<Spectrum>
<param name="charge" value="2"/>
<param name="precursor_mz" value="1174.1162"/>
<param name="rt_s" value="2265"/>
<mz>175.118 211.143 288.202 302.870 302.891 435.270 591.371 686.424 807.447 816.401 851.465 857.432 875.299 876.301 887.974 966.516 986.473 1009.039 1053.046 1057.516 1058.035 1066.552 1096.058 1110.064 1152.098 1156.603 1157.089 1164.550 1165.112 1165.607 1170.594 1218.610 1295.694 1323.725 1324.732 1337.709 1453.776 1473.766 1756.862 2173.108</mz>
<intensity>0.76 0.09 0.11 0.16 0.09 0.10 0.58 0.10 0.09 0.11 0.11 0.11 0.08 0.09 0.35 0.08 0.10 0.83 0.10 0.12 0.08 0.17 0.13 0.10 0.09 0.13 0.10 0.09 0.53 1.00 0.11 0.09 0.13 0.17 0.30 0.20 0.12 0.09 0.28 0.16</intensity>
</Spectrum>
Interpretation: KSDLEANVEALIQETDFLRR
Posterior probability: 99%
Modifications: none; Precursor mass error: -0.0 ppm; Explained intensity: 66%; Bonds covered: 11 of 19; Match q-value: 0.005; Order not shown by the fragments: L4-E5, A6-V8, I12-E14, T15-D16, F17-R19
Assignments: 175.118 y1, 591.371 y4, 807.447 y6, 887.974 y15++, 1009.039 y17++, 1066.552 y18++, 1110.064 y19++, 857.432 b8, 986.473 b9, 1057.516 b10, 1170.594 b11, 1756.862 b16, 2173.108 b19, 1473.766 y12-NH3, 1058.035 y18-NH3++, 1165.112 precursor-H2O++, 1165.607 precursor-NH3++

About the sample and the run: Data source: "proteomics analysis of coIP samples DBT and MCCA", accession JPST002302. Sample organism: Mus musculus. Experimental condition: genotype: wild type; treatment: anti-MCCA antibody pull-down. enzyme=trypsin. Fragmentation: HCD; instrument: Q Exactive.